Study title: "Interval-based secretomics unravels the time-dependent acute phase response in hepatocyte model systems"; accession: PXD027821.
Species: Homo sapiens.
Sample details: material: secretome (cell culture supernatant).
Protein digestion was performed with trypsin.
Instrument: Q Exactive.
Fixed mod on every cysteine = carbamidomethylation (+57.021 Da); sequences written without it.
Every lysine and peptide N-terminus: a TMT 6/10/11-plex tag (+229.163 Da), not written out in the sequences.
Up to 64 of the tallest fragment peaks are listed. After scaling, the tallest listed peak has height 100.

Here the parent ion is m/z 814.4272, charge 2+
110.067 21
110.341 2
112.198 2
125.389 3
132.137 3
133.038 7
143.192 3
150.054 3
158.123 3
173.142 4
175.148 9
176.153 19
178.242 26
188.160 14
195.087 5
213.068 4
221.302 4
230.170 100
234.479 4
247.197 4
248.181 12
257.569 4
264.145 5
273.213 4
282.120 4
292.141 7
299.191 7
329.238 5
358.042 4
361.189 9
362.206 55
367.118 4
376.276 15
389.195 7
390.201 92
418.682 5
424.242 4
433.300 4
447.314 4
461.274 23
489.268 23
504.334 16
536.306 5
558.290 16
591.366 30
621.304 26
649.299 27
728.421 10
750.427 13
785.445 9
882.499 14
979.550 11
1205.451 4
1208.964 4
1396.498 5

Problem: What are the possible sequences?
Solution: CVCPPGHSGAK - 99%

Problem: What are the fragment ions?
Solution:
195.087  internal GH
230.170  cleaved tag
282.120  internal GHS
292.141  internal PGH
362.206  a1
376.276  y1
389.195  internal PPGH
390.201  b1
447.314  y2
461.274  a2
489.268  b2
504.334  y3
591.366  y4
621.304  a3
649.299  b3
728.421  y5
785.445  y6
882.499  y7
979.550  y8

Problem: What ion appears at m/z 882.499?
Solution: m/z 882.499, ion y7, the last 7 residues (PGHSGAK), charge 1+.

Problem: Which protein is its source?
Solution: Protein jagged-1 (JAG1, P78504), residues 844 to 854.

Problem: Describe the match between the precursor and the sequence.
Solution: The m/z should be 814.4261 in theory, so the error is +1.4 ppm.

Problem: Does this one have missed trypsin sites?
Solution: No site was missed.